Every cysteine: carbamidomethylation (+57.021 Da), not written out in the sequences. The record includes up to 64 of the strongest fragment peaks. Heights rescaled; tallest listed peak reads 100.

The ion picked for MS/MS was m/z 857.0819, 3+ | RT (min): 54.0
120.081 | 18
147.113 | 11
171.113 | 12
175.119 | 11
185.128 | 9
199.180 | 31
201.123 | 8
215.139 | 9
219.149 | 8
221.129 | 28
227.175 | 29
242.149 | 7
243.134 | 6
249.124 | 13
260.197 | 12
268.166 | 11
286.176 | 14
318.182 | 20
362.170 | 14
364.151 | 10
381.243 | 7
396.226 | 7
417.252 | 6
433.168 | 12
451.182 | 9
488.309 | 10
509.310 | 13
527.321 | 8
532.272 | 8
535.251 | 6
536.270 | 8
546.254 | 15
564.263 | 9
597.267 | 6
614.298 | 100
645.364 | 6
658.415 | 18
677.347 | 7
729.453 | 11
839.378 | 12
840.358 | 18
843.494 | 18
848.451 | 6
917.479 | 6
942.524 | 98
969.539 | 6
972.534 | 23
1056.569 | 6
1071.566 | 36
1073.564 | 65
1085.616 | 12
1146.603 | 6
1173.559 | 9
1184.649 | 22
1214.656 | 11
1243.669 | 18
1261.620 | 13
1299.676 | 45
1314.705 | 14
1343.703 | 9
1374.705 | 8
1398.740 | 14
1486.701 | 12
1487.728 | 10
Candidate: TFDSIISSNCTEELENAGIEVLK, near certain
Monoisotopic mass: 2568.2265 Da
Share of listed intensity explained: 26%
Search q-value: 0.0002
Source protein: Glutathione reductase (GSR, E1BKZ1)
Protein positions: 266-288
Measured neutral mass: 2568.224 Da
Peak annotations: F immonium = 120.081 | y1 = 147.113 | a2 = 221.129 | int. AGI = 242.149 | b2 = 249.124 | y2 = 260.197 | b3 = 364.151 | b4-H2O = 433.168 | b4 = 451.182 | y4 = 488.309 | a5 = 536.270 | b5-H2O = 546.254 | b5 = 564.263 | y6 = 658.415 | b6 = 677.347 | y7 = 729.453 | y8 = 843.494 | y9 = 972.534 | y10 = 1085.616 | y11 = 1214.656 | y12 = 1343.703
Likely also present: AITIAGIPQSIIECVK (2+), giving b2 = 185.128 | b3 = 286.176 | b6 = 527.321 | y4 = 535.251 | y7 = 848.451 | y9 = 1073.564 | y11 = 1243.669 | y12 = 1314.705

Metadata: Sample origin: Bos taurus. Sample details: strain: Holstein; material: rumen epithelium. Proteolytic enzyme: trypsin. Instrument: Q Exactive HF, HCD.